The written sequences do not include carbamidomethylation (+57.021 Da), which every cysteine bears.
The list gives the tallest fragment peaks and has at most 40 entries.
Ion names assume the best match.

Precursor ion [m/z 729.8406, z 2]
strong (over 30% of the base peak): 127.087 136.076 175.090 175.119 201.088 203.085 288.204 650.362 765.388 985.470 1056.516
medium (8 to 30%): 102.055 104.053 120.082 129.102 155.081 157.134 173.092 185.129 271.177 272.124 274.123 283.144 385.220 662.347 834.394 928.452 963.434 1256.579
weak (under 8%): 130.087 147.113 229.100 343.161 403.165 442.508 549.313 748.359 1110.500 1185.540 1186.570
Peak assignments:
102.055	immonium E
104.053	immonium M
120.082	immonium F
136.076	immonium Y
173.092	internal-AE-CO
175.090	a2
175.119	y1
201.088	internal-AE
203.085	b2
271.177	y2-NH3
272.124	internal-AEA
274.123	b3
288.204	y2
385.220	y3-NH3
403.165	b4
549.313	y4
650.362	y5
748.359	y6-NH3
765.388	y6
928.452	y7
985.470	y8
1056.516	y9
1185.540	y10
1256.579	y11
First choice: AMAEAGYN[+0.9840]TFNLR (prob. 98%)
Theoretical neutral mass: 1457.6609 Da; Mass error: +3.9 ppm; Matched intensity: 79%; Protein: Tyrosine phenol-lyase (tpl, A0A0B7GY79); Position in protein: 33-45; Measured neutral mass: 1457.667 Da; Stretches of unproven order: A1-M2, F10-N11

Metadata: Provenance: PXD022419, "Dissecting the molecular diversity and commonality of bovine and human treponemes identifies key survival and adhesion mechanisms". Peptides were generated by digestion with trypsin. Instrument = Q Exactive.